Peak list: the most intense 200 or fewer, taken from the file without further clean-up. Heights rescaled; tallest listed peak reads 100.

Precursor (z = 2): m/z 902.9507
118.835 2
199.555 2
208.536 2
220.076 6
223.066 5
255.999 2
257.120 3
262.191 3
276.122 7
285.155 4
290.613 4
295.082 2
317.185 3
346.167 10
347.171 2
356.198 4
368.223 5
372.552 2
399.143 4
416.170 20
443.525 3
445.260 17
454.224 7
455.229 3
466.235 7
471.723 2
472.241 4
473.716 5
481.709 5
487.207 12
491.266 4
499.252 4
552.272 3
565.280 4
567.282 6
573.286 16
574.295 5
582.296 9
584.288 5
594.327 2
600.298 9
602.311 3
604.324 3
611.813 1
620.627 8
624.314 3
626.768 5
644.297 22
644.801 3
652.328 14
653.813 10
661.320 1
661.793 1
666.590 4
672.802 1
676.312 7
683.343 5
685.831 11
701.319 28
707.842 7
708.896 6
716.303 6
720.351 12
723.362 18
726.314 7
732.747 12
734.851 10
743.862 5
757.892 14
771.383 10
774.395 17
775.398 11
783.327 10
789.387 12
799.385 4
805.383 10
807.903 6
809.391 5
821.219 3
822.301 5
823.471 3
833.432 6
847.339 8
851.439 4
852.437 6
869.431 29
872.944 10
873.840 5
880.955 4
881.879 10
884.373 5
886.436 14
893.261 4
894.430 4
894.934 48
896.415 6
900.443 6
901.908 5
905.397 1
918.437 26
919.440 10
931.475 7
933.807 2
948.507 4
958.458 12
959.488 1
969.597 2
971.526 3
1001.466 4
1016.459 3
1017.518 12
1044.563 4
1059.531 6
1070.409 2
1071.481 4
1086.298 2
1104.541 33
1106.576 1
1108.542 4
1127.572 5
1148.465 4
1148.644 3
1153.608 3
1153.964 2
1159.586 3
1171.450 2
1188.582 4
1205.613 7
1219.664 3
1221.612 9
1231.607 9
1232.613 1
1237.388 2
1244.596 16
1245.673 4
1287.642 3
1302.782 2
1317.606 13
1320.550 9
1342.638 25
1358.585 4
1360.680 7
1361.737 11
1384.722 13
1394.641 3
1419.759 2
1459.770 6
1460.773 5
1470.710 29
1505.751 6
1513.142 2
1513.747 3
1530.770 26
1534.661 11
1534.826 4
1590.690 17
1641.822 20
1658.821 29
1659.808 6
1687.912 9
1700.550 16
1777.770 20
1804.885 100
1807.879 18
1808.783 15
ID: TAQDALTSVKESEVAQQ
Probability: 99%
Mods: none | Molecular formula: C74H125N21O31 | Calculated mass: 1803.8850 Da | Bond coverage: 13 of 16 | Observed mass: 1803.887 Da | Specificity: one end was not made by the enzyme | Order taken from the database: A2-D4, K10-E11
Peak labels:
  346.167 y3
  347.171 y3 M+1
  399.143 b4-NH3
  416.170 b4
  487.207 b5
  582.296 b6-H2O
  600.298 b6
  644.297 y6-NH3
  661.320 y6
  683.343 b7-H2O
  743.862 y14-H2O^2
  807.903 y15-H2O^2
  852.437 y16^2
  869.431 b9-H2O
  894.430 parent-NH3^2
  900.443 y8-H2O
  918.437 y8
  919.440 y8 M+1
  1017.518 y9
  1104.541 y10
  1127.572 b11-NH3
  1188.582 y11-NH3
  1205.613 y11
  1231.607 b12
  1232.613 b12 M+1
  1342.638 b13-H2O
  1360.680 b13
  1513.747 b15-NH3
  1530.770 b15
  1641.822 b16-NH3
  1658.821 b16
  1804.885 parent

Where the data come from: The sample was obtained from Sus scrofa domesticus. Cleavage enzyme: trypsin. Mass spectrometer: timsTOF HT.